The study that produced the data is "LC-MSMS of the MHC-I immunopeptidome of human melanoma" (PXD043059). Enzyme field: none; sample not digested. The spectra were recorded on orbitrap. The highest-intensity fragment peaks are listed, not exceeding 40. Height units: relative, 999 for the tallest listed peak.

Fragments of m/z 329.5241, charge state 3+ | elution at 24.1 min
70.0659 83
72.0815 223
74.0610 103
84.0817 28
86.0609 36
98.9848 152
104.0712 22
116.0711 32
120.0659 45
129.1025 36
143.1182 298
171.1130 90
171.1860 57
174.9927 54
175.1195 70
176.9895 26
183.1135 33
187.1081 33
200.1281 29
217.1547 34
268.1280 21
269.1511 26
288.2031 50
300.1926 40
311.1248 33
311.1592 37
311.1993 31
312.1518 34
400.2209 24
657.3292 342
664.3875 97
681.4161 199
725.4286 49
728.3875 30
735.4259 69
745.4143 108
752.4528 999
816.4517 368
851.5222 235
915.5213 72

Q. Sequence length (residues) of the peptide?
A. The peptide is 9 residues long.

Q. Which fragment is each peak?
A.
175.1195: y1+
288.2031: y2+
745.4143: y6+
816.4517: y7+
915.5213: y8+
171.1130: b2+
681.4161: y6-CH4SO+
728.3875: y6-NH3+
752.4528: y7-CH4SO+
851.5222: y8-CH4SO+
143.1182: a2+
70.0659: immonium P
72.0815: immonium V

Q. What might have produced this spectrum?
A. AVAPRM(+15.99)GLR
Probability: 98%

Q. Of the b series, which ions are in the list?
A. b2.

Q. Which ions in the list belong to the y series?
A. y1, y2, y6, y7 and y8.

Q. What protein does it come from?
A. Chromatin target of PRMT1 protein (CHTOP, Q9Y3Y2), residues 144 to 152.